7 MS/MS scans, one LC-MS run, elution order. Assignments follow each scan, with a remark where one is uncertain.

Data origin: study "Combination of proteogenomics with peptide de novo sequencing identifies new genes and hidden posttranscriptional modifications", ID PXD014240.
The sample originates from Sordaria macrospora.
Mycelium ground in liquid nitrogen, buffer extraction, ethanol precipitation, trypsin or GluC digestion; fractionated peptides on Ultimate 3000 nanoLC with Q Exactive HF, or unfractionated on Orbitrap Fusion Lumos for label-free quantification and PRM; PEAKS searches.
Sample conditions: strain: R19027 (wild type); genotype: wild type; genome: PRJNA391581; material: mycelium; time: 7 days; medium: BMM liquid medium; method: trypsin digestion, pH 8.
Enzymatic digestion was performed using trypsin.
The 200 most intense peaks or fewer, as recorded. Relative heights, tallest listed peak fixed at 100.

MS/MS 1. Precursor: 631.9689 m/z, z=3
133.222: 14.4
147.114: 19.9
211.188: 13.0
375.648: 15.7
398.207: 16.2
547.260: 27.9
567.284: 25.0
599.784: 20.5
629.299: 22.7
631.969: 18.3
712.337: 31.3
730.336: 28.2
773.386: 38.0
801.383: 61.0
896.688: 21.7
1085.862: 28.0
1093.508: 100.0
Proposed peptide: NRTQETAPGDKESEGFK
Reliability: fairly high
Formula: C78H124N24O31 | Share of listed intensity explained: 78% | Protein match: SET domain-containing protein (SMACR_08199, A0A8S8ZP03) | Protein's organism: Sordaria macrospora
Explained peaks: 147.114 -> y1, 547.260 -> y10++, 567.284 -> y5, 599.784 -> b11++, 629.299 -> b5, 631.969 -> precursor+++, 712.337 -> b6-H2O, 730.336 -> b6, 773.386 -> a7, 801.383 -> b7, 1093.508 -> y10

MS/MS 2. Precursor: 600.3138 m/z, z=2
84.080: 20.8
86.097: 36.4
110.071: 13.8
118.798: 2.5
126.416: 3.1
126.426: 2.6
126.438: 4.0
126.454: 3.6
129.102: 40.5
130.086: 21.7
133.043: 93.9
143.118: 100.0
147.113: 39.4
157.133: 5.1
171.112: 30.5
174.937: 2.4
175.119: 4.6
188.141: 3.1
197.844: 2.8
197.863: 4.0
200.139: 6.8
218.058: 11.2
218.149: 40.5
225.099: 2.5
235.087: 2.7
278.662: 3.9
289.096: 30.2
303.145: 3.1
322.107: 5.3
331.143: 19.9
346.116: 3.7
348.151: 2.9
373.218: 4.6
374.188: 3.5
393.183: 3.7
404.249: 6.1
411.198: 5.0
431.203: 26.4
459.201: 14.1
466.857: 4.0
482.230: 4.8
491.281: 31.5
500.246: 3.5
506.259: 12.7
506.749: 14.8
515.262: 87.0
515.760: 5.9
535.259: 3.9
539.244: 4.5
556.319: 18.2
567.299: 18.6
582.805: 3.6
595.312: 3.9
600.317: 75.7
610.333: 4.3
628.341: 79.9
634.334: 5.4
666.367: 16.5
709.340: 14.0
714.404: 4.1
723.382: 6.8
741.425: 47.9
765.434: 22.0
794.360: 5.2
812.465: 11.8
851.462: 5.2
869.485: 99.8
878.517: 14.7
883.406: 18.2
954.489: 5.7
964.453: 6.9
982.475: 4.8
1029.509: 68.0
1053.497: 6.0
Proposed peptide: SSM[Oxidation]IVVGHPTR
Reliability: low
Explained peaks: 86.097 -> L/I immonium, 110.071 -> H immonium, 175.119 -> y1, 322.107 -> b3, 373.218 -> y3, 567.299 -> y5, 600.317 -> precursor++, 666.367 -> y6, 765.434 -> y7, 878.517 -> y8

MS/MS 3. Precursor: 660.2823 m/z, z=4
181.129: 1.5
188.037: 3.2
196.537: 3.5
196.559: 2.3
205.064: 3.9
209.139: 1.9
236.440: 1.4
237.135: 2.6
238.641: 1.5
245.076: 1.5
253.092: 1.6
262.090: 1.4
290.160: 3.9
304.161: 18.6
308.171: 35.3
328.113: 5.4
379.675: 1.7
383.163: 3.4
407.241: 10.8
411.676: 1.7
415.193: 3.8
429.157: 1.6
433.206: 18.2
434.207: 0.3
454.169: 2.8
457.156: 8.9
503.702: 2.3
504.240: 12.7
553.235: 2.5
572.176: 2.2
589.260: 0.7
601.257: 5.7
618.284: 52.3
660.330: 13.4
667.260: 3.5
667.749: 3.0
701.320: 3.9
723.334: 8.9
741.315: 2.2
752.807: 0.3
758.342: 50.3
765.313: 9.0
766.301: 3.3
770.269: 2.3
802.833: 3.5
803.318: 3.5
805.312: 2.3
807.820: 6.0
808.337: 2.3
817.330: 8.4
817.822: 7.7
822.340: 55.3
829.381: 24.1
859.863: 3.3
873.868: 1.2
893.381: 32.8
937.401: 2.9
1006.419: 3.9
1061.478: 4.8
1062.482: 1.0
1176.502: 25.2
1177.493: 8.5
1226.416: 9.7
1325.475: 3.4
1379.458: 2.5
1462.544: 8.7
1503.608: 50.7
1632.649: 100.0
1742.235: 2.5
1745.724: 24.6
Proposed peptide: not identified
Several fragments fit a peptide of similar m/z: AVHVNSNGSGHDPDDELAGM[Oxidation]NAEER [z=4] - 304.161 -> y2, 308.171 -> b3, 407.241 -> b4, 433.206 -> y3, 504.240 -> y4, 618.284 -> y5, 822.340 -> y7, 893.381 -> y8

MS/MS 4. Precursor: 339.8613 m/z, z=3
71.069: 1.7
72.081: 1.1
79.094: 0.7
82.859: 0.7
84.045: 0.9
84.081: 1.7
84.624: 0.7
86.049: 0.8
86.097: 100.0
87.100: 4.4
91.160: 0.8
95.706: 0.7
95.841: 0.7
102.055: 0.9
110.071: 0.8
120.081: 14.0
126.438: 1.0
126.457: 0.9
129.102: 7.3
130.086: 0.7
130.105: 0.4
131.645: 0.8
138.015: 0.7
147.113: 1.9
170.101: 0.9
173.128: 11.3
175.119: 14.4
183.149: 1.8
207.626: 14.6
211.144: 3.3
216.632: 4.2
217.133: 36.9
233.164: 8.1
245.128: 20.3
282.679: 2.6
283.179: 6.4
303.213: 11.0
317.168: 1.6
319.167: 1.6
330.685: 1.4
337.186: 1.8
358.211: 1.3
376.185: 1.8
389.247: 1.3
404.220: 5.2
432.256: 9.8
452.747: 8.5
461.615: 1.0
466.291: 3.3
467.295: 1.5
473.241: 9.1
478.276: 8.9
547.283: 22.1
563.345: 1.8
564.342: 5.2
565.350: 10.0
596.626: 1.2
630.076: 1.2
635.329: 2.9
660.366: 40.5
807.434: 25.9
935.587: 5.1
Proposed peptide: IPFIDEKR
Reliability: fairly high
Formula: C47H76N12O13 | Share of listed intensity explained: 78% | Protein match: 5'-3' exoribonuclease 1 (SMACR_06532, A0A8S8ZW71) | Protein's organism: Sordaria macrospora
Explained peaks: 84.045 -> E-H2O immonium, 84.081 -> K-NH3 immonium, 86.097 -> L/I immonium, 87.100 -> L/I immonium isotope, 102.055 -> E immonium, 120.081 -> F immonium, 175.119 -> y1, 183.149 -> a2, 207.626 -> y3-H2O++, 211.144 -> b2, 216.632 -> y3++, 217.133 -> PF-CO internal, 245.128 -> PF internal, 303.213 -> y2, 330.685 -> y5++, 358.211 -> b3, 376.185 -> FID internal, 404.220 -> y6++, 432.256 -> y3, 452.747 -> y7++, 473.241 -> PFID internal, 547.283 -> y4, 660.366 -> y5, 807.434 -> y6

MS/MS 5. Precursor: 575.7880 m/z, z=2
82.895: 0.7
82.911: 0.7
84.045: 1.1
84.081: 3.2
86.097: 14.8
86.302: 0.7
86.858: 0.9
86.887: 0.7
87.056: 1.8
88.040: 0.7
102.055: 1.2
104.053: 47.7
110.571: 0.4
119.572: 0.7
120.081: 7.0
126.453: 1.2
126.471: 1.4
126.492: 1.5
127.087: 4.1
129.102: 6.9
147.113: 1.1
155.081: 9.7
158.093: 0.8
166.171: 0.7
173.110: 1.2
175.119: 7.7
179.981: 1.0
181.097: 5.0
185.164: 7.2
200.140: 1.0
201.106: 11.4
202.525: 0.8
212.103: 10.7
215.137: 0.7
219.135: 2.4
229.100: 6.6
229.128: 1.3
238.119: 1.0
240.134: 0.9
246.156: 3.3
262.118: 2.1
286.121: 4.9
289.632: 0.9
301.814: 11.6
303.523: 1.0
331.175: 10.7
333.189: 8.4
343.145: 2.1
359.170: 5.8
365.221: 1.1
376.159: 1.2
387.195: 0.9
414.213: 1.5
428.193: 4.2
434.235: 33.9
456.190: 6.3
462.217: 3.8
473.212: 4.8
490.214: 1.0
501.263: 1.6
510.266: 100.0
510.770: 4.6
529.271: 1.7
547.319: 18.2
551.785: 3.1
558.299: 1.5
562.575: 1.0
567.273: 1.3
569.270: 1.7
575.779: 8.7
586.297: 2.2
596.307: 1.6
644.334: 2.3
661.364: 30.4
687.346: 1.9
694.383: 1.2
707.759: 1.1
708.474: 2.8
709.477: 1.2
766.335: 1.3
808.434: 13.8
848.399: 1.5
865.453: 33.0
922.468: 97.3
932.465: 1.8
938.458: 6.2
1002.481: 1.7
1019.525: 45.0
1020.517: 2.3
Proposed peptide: not identified

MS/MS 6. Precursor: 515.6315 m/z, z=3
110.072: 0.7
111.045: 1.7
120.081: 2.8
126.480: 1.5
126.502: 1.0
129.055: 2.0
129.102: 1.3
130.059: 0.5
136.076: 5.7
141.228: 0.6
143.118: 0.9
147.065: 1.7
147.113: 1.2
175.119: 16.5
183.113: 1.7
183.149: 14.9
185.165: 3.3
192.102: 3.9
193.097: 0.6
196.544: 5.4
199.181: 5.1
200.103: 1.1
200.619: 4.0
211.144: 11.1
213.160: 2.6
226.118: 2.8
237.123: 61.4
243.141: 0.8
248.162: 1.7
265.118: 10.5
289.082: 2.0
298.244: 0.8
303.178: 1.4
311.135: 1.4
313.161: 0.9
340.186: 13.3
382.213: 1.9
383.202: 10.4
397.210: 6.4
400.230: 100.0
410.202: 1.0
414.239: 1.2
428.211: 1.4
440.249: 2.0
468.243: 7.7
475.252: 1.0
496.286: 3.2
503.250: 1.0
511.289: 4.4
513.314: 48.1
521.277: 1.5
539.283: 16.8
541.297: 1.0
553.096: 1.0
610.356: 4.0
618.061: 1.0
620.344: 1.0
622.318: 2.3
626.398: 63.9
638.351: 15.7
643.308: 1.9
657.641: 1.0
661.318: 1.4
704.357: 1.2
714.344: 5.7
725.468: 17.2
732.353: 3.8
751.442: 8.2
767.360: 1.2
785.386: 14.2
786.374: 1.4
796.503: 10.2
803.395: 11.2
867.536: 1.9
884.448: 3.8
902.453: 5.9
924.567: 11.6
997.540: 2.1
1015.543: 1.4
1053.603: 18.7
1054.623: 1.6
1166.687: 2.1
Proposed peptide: not identified

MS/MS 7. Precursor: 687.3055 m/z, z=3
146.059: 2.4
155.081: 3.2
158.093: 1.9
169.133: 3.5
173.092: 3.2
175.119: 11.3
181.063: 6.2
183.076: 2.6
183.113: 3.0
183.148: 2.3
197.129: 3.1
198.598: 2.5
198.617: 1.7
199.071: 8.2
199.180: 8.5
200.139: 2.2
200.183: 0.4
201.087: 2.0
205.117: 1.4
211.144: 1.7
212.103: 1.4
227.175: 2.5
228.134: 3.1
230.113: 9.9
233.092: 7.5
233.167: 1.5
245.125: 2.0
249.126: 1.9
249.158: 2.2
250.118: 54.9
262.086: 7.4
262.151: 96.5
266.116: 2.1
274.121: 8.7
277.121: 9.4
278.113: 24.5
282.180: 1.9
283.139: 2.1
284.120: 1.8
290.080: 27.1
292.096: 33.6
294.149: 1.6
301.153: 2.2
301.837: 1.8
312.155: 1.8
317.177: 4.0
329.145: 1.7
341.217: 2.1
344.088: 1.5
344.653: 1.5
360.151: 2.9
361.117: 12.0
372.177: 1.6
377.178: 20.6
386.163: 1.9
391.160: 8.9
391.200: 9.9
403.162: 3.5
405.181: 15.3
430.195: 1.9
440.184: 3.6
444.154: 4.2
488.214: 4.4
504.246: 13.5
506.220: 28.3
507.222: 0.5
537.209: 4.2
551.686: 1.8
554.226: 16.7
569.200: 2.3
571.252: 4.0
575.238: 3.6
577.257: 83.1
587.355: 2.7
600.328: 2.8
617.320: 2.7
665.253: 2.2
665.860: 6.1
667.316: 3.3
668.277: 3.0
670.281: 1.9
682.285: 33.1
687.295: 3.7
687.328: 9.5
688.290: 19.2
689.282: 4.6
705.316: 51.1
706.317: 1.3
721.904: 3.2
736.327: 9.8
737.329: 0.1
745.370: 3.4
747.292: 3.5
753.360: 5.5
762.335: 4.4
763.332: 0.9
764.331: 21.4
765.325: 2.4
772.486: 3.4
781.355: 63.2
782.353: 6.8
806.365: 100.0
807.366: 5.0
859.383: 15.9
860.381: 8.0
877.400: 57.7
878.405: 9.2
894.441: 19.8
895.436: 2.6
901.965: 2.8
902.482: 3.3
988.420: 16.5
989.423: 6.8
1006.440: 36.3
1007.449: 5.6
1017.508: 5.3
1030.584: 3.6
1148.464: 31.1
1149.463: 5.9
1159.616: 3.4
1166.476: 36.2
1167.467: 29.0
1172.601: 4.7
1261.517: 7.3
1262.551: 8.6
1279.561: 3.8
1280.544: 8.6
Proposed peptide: no reliable match